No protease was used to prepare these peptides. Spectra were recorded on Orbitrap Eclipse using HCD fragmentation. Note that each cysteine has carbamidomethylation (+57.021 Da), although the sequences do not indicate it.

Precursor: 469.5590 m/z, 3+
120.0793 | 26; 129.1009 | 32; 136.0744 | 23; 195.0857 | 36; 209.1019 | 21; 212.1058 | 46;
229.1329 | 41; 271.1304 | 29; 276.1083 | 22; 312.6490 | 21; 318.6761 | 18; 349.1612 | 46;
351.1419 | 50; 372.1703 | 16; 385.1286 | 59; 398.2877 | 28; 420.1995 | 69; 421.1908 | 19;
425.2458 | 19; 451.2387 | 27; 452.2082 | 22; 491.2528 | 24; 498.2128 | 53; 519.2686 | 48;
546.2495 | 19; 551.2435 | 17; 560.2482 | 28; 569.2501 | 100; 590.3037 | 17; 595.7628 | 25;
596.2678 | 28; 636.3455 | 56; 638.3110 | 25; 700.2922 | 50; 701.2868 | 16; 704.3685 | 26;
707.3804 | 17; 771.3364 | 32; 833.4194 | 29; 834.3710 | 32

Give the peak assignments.
b5 at 569.2501, internal APNH at 420.1995, b3 at 385.1286, y6 at 636.3455, b4 at 498.2128, b6 at 700.2922, internal PNHAV at 519.2686, internal PNH at 349.1612, b10(2+) at 560.2482, b11(2+) M+1 at 596.2678, b11(2+) at 595.7628, y4 at 425.2458, y6(2+) at 318.6761, b5-H2O at 551.2435, y7 at 707.3804

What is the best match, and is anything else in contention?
{"SCHLAMAPNHAVV": "very high, 99%"}

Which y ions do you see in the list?
y4, y6 and y7.

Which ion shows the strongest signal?
At m/z 569.2501 the ion is b5, which denotes the first 5 residues (SCHLA), charge 1+.

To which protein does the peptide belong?
Lactotransferrin (LTF, P02788), residues 607 to 619.

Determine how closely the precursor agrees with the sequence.
The error is -3.1 ppm relative to the theoretical m/z of 469.5604.